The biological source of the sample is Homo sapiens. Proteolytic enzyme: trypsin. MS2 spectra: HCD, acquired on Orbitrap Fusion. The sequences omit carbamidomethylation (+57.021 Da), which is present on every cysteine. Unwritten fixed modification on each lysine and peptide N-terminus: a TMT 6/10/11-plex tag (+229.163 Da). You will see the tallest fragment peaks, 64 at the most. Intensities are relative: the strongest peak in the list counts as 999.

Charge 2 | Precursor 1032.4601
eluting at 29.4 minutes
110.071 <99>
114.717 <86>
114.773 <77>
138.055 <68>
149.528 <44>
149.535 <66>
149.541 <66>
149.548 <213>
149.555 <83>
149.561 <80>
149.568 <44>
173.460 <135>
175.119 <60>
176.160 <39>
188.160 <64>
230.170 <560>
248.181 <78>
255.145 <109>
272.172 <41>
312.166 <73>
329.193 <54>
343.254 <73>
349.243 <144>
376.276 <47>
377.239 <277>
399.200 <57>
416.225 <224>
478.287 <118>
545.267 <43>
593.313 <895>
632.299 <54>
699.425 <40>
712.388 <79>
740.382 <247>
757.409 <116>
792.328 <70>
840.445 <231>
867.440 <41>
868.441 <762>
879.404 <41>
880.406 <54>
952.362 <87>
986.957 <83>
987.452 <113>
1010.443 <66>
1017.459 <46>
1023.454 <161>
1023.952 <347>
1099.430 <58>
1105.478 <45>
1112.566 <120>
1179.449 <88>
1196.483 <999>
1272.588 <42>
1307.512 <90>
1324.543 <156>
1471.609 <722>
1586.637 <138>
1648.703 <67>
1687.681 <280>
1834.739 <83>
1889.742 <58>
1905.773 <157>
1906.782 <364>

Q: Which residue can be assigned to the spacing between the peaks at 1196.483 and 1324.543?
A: Between the peaks lies a gap of 128.060, matching glutamine (Q), for which the residue mass is 128.059.

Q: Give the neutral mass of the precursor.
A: It is 2062.906 Da, since (m/z − 1.00728) × 2 gives that value.

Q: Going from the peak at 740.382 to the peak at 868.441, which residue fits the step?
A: The residue matching the gap of 128.059 is glutamine (Q), residue mass 128.059.

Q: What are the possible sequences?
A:
- FTDFQPFCCSESGPR 99%

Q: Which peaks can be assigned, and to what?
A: 1196.483 (y10) | 593.313 (b3) | 868.441 (b5) | 1471.609 (y12) | 230.170 (intact tag) | 1023.952 (precursor-NH3++) | 1687.681 (y14) | 377.239 (b1) | 740.382 (b4) | 840.445 (a5) | 416.225 (y4) | 1023.454 (precursor-H2O++) | 1324.543 (y11) | 349.243 (a1) | 1586.637 (y13) | 1112.566 (b7) | 478.287 (b2) | 255.145 (y2-NH3) | 1307.512 (y11-NH3) | 1179.449 (y10-NH3) | 952.362 (y8) | 712.388 (a4) | 312.166 (y3-NH3) | 792.328 (y7) | 1648.703 (b11) | 175.119 (y1) | 1099.430 (y9) | 399.200 (y4-NH3) | 632.299 (y6) | 329.193 (y3) | 545.267 (y5) | 1272.588 (b8) | 272.172 (y2)

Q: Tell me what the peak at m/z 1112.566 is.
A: The signal at m/z 1112.566 corresponds to b7, namely the first 7 residues (FTDFQPF), charge 1+.